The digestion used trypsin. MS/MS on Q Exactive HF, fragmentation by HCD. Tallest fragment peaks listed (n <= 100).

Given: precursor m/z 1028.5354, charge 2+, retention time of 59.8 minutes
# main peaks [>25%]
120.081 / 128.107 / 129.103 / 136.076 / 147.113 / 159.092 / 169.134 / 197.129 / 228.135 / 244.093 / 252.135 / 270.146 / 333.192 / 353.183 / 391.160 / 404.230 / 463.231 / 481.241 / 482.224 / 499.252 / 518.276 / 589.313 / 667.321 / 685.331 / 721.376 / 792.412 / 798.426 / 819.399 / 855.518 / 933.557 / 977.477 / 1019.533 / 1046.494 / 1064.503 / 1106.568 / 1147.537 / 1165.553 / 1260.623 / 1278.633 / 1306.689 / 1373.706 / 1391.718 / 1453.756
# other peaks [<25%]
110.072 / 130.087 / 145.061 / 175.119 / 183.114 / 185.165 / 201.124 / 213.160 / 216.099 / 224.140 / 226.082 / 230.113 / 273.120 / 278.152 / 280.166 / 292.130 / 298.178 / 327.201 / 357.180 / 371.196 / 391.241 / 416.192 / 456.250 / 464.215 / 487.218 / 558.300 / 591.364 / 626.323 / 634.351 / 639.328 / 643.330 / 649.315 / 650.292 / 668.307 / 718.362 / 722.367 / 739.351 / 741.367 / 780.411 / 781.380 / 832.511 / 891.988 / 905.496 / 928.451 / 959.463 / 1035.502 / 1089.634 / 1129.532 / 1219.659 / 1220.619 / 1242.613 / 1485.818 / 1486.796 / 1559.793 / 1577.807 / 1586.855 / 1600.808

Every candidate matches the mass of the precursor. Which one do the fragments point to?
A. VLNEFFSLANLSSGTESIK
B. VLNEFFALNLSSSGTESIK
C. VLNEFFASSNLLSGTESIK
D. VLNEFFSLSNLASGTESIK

Choice D (VLNEFFSLSNLASGTESIK).

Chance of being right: 99%
Assigned peaks:
120.081 → imm(F)
129.103 → y1-H2O
130.087 → y1-NH3
147.113 → y1
185.165 → a2
213.160 → b2
216.099 → int ASG
327.201 → b3
357.180 → int LNE
391.160 → int NEF
456.250 → b4
634.351 → y6
721.376 → y7
792.412 → y8
819.399 → b7-H2O
905.496 → y9
1019.533 → y10
1106.568 → y11
1219.659 → y12
1306.689 → y13
1453.756 → y14
1600.808 → y15